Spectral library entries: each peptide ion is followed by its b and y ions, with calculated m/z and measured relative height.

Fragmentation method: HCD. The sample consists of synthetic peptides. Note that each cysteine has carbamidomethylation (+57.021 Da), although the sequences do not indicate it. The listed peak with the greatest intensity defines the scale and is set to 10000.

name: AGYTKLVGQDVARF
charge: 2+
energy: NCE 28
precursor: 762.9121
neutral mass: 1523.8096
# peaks
Mz 166.086 Int 200 [y(1)],
Mz 292.129 Int 1300 [b(3)],
Mz 322.187 Int 500 [y(2)],
Mz 393.177 Int 2600 [b(4)],
Mz 393.224 Int 600 [y(3)],
Mz 492.293 Int 2200 [y(4)],
Mz 521.272 Int 1500 [b(5)],
Mz 566.827 Int 2400 [y(10)^2],
Mz 607.320 Int 900 [y(5)],
Mz 617.351 Int 2900 [y(11)^2],
Mz 634.356 Int 4700 [b(6)],
Mz 680.373 Int 2100 [b(13)^2],
Mz 698.883 Int 1000 [y(12)^2],
Mz 727.394 Int 800 [y(13)^2],
Mz 733.424 Int 4600 [b(7)],
Mz 735.378 Int 1100 [y(6)],
Mz 790.446 Int 400 [b(8)],
Mz 792.400 Int 10000 [y(7)],
Mz 891.468 Int 7700 [y(8)],
Mz 918.504 Int 300 [b(9)],
Mz 1004.552 Int 7002 [y(9)],
Mz 1033.531 Int 900 [b(10)],
Mz 1132.647 Int 1700 [y(10)],
Mz 1203.637 Int 200 [b(12)],
Mz 1233.695 Int 600 [y(11)]
//

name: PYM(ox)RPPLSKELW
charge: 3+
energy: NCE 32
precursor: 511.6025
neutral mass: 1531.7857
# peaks
Mz 205.097 Int 10000 [y(1)],
Mz 261.123 Int 2300 [b(2)],
Mz 282.634 Int 600 [b(4)^2],
Mz 318.181 Int 3501 [y(2)],
Mz 331.160 Int 500 [b(5)^2],
Mz 408.159 Int 700 [b(3)],
Mz 436.228 Int 1300 [b(7)^2],
Mz 479.744 Int 1300 [b(8)^2],
Mz 485.274 Int 400 [y(8)^2],
Mz 543.792 Int 3501 [b(9)^2],
Mz 563.324 Int 900 [y(9)^2],
Mz 564.260 Int 1300 [b(4)],
Mz 575.319 Int 1000 [y(4)],
Mz 608.313 Int 6401 [b(10)^2],
Mz 636.842 Int 3701 [y(10)^2],
Mz 662.351 Int 1600 [y(5)],
Mz 664.855 Int 2700 [b(11)^2],
Mz 718.374 Int 7500 [y(11)^2],
Mz 871.449 Int 1100 [b(7)],
Mz 872.488 Int 800 [y(7)],
Mz 958.482 Int 1400 [b(8)],
Mz 969.540 Int 1200 [y(8)]
//

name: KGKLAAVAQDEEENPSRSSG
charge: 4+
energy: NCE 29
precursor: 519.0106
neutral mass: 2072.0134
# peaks
Mz 163.071 Int 200 [y(2)],
Mz 250.103 Int 100 [y(3)],
Mz 295.648 Int 7100 [y(6)^2],
Mz 314.219 Int 100 [b(3)],
Mz 334.726 Int 600 [b(7)^2],
Mz 352.670 Int 700 [y(7)^2],
Mz 370.245 Int 500 [b(8)^2],
Mz 406.204 Int 400 [y(4)],
Mz 417.191 Int 100 [y(8)^2],
Mz 427.303 Int 200 [b(4)],
Mz 434.274 Int 900 [b(9)^2],
Mz 491.788 Int 3899 [b(10)^2],
Mz 493.237 Int 1700 [y(5)],
Mz 498.340 Int 400 [b(5)],
Mz 556.309 Int 2800 [b(11)^2],
Mz 569.377 Int 700 [b(6)],
Mz 590.289 Int 10000 [y(6)],
Mz 620.830 Int 2800 [b(12)^2],
Mz 668.445 Int 1100 [b(7)],
Mz 685.352 Int 2000 [b(13)^2],
Mz 704.332 Int 2000 [y(7)],
Mz 739.482 Int 500 [b(8)],
Mz 742.373 Int 600 [b(14)^2],
Mz 833.375 Int 400 [y(8)],
Mz 867.541 Int 300 [b(9)],
Mz 982.568 Int 200 [b(10)],
Mz 1111.611 Int 100 [b(11)]
//

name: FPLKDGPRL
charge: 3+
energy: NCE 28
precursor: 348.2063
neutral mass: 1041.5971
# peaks
Mz 132.102 Int 200 [y(1)],
Mz 193.132 Int 200 [y(3)^2],
Mz 245.128 Int 300 [b(2)],
Mz 288.203 Int 300 [y(2)],
Mz 343.203 Int 3401 [y(6)^2],
Mz 358.213 Int 100 [b(3)],
Mz 385.256 Int 1000 [y(3)],
Mz 399.745 Int 3201 [y(7)^2],
Mz 442.277 Int 10000 [y(4)],
Mz 448.272 Int 9199 [y(8)^2],
Mz 557.304 Int 7798 [y(5)],
Mz 685.399 Int 9399 [y(6)],
Mz 798.483 Int 4099 [y(7)]
//

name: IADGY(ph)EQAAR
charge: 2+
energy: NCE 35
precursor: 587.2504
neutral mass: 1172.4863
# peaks
Mz 175.119 Int 2500 [y(1)],
Mz 185.128 Int 2600 [b(2)],
Mz 246.156 Int 2000 [y(2)],
Mz 300.155 Int 500 [b(3)],
Mz 317.193 Int 2400 [y(3)],
Mz 437.676 Int 700 [y(7)^2],
Mz 445.252 Int 2400 [y(4)],
Mz 495.190 Int 500 [y(8)^2],
Mz 530.708 Int 200 [y(9)^2],
Mz 574.294 Int 3401 [y(5)],
Mz 817.324 Int 1600 [y(6)],
Mz 857.308 Int 500 [b(7)],
Mz 874.345 Int 8198 [y(7)],
Mz 989.372 Int 10000 [y(8)],
Mz 1060.410 Int 6602 [y(9)]
//

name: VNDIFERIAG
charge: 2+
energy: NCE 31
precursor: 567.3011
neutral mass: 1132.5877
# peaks
Mz 147.076 Int 600 [y(2)],
Mz 214.119 Int 2700 [b(2)],
Mz 329.146 Int 6099 [b(3)],
Mz 416.262 Int 1100 [y(4)],
Mz 437.725 Int 900 [b(7)^2],
Mz 442.230 Int 400 [b(4)],
Mz 494.267 Int 200 [b(8)^2],
Mz 545.304 Int 2100 [y(5)],
Mz 692.373 Int 10000 [y(6)],
Mz 805.457 Int 2500 [y(7)],
Mz 874.442 Int 800 [b(7)],
Mz 920.484 Int 5298 [y(8)],
Mz 987.526 Int 300 [b(8)],
Mz 1034.526 Int 2000 [y(9)]
//

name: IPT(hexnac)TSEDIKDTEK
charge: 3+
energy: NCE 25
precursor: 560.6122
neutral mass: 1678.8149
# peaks
Mz 147.113 Int 1890 [y(1)],
Mz 211.144 Int 2667 [b(2)],
Mz 276.155 Int 222 [y(2)],
Mz 310.666 Int 222 [y(5)^2],
Mz 367.208 Int 10000 [y(6)^2],
Mz 377.203 Int 2001 [y(3)],
Mz 424.722 Int 333 [y(7)^2],
Mz 492.230 Int 2001 [y(4)],
Mz 583.283 Int 889 [y(10)^2],
Mz 620.325 Int 1333 [y(5)],
Mz 733.409 Int 1445 [y(6)],
Mz 735.346 Int 1778 [y(11)^2],
Mz 783.873 Int 8443 [y(12)^2],
Mz 848.436 Int 889 [y(7)],
Mz 947.420 Int 1667 [b(7)],
Mz 977.479 Int 778 [y(8)],
Mz 1064.511 Int 1890 [y(9)],
Mz 1165.558 Int 1556 [y(10)]
//

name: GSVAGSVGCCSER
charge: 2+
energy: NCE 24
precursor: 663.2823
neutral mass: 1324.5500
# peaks
Mz 175.119 Int 400 [y(1)],
Mz 244.129 Int 1899 [b(3)],
Mz 304.162 Int 200 [y(2)],
Mz 315.166 Int 2600 [b(4)],
Mz 372.188 Int 600 [b(5)],
Mz 391.194 Int 500 [y(3)],
Mz 434.176 Int 100 [y(7)^2],
Mz 459.220 Int 700 [b(6)],
Mz 477.692 Int 100 [y(8)^2],
Mz 506.203 Int 600 [y(9)^2],
Mz 541.721 Int 3401 [y(10)^2],
Mz 551.224 Int 800 [y(4)],
Mz 558.288 Int 700 [b(7)],
Mz 591.255 Int 1400 [y(11)^2],
Mz 615.310 Int 100 [b(8)],
Mz 711.255 Int 1600 [y(5)],
Mz 768.276 Int 10000 [y(6)],
Mz 867.345 Int 3201 [y(7)],
Mz 954.377 Int 2700 [y(8)],
Mz 1011.398 Int 9600 [y(9)],
Mz 1082.435 Int 3601 [y(10)]
//

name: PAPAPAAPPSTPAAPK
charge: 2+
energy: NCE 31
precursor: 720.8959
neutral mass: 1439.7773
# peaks
Mz 147.113 Int 400 [y(1)],
Mz 169.097 Int 4700 [b(2)],
Mz 244.166 Int 3799 [y(2)],
Mz 266.150 Int 2400 [b(3)],
Mz 315.203 Int 500 [y(3)],
Mz 337.187 Int 4800 [b(4)],
Mz 433.243 Int 3000 [y(9)^2],
Mz 434.240 Int 400 [b(5)],
Mz 468.761 Int 500 [y(10)^2],
Mz 483.293 Int 1600 [y(5)],
Mz 505.277 Int 700 [b(6)],
Mz 552.806 Int 4399 [y(12)^2],
Mz 576.314 Int 1899 [b(7)],
Mz 584.340 Int 200 [y(6)],
Mz 588.325 Int 400 [y(13)^2],
Mz 636.851 Int 1200 [y(14)^2],
Mz 671.372 Int 200 [y(7)],
Mz 672.370 Int 600 [y(15)^2],
Mz 673.367 Int 200 [b(8)],
Mz 768.425 Int 1100 [y(8)],
Mz 857.452 Int 100 [b(10)],
Mz 865.478 Int 10000 [y(9)],
Mz 936.515 Int 1600 [y(10)],
Mz 958.499 Int 700 [b(11)],
Mz 1007.552 Int 800 [y(11)],
Mz 1104.605 Int 4199 [y(12)],
Mz 1126.589 Int 100 [b(13)],
Mz 1175.642 Int 800 [y(13)],
Mz 1197.626 Int 900 [b(14)],
Mz 1272.695 Int 400 [y(14)]
//

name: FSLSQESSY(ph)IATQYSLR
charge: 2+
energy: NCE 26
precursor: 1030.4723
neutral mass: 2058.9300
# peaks
Mz 175.119 Int 3501 [y(1)],
Mz 235.108 Int 2100 [b(2)],
Mz 288.203 Int 1100 [y(2)],
Mz 375.235 Int 5601 [y(3)],
Mz 435.224 Int 2100 [b(4)],
Mz 538.298 Int 7002 [y(4)],
Mz 563.282 Int 1801 [b(5)],
Mz 666.357 Int 5098 [y(5)],
Mz 692.325 Int 3401 [b(6)],
Mz 767.405 Int 8301 [y(6)],
Mz 838.442 Int 10000 [y(7)],
Mz 951.526 Int 5601 [y(8)],
Mz 1194.555 Int 2300 [y(9)],
Mz 1281.588 Int 3201 [y(10)],
Mz 1368.620 Int 5898 [y(11)],
Mz 1497.662 Int 1000 [y(12)]
//

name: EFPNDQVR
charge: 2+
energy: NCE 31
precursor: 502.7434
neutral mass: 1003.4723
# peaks
Mz 175.119 Int 900 [y(1)],
Mz 274.187 Int 500 [y(2)],
Mz 277.118 Int 500 [b(2)],
Mz 364.688 Int 9902 [y(6)^2],
Mz 402.246 Int 1500 [y(3)],
Mz 438.222 Int 300 [y(7)^2],
Mz 517.273 Int 1899 [y(4)],
Mz 631.316 Int 4700 [y(5)],
Mz 728.369 Int 10000 [y(6)]
//

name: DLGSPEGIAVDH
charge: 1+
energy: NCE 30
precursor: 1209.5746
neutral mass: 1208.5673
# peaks
Mz 156.077 Int 3201 [y(1)],
Mz 229.118 Int 600 [b(2)],
Mz 271.104 Int 5200 [y(2)],
Mz 286.140 Int 700 [b(3)],
Mz 370.172 Int 2800 [y(3)],
Mz 373.172 Int 1300 [b(4)],
Mz 441.209 Int 10000 [y(4)],
Mz 554.293 Int 1200 [y(5)],
Mz 611.315 Int 4199 [y(6)],
Mz 656.289 Int 1801 [b(7)],
Mz 740.357 Int 600 [y(7)],
Mz 769.373 Int 3101 [b(8)],
Mz 837.410 Int 8999 [y(8)],
Mz 840.410 Int 2200 [b(9)],
Mz 924.442 Int 1600 [y(9)],
Mz 939.478 Int 1899 [b(10)],
Mz 981.464 Int 2100 [y(10)],
Mz 1054.505 Int 700 [b(11)],
Mz 1094.548 Int 1801 [y(11)]
//

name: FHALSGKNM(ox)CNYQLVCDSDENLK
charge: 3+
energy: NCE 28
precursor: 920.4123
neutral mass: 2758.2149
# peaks
Mz 147.113 Int 600 [y(1)],
Mz 285.135 Int 10000 [b(2)],
Mz 356.172 Int 4099 [b(3)],
Mz 374.240 Int 1000 [y(3)],
Mz 469.256 Int 1600 [b(4)],
Mz 490.703 Int 500 [y(8)^2],
Mz 503.282 Int 1100 [y(4)],
Mz 556.288 Int 1100 [b(5)],
Mz 705.341 Int 2800 [y(6)],
Mz 720.313 Int 800 [b(12)^2],
Mz 784.343 Int 1600 [b(13)^2],
Mz 820.368 Int 2300 [y(7)],
Mz 840.885 Int 1700 [b(14)^2],
Mz 890.419 Int 900 [b(15)^2],
Mz 980.399 Int 6899 [y(8)],
Mz 1079.467 Int 4800 [y(9)],
Mz 1145.990 Int 600 [y(19)^2],
Mz 1192.551 Int 3201 [y(10)],
Mz 1238.051 Int 1200 [y(21)^2],
Mz 1320.610 Int 1000 [y(11)],
Mz 1483.673 Int 700 [y(12)]
//

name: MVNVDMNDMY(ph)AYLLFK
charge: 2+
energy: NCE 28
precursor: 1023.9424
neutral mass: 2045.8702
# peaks
Mz 147.113 Int 1000 [y(1)],
Mz 231.116 Int 3501 [b(2)],
Mz 294.181 Int 3201 [y(2)],
Mz 345.159 Int 10000 [b(3)],
Mz 407.265 Int 3401 [y(3)],
Mz 520.349 Int 1400 [y(4)],
Mz 559.254 Int 1400 [b(5)],
Mz 683.413 Int 1500 [y(5)],
Mz 754.450 Int 1600 [y(6)],
Mz 997.479 Int 1700 [y(7)],
Mz 1128.520 Int 3000 [y(8)],
Mz 1243.547 Int 4099 [y(9)],
Mz 1357.590 Int 5898 [y(10)],
Mz 1488.630 Int 4099 [y(11)],
Mz 1603.657 Int 9502 [y(12)],
Mz 1702.726 Int 1300 [y(13)]
//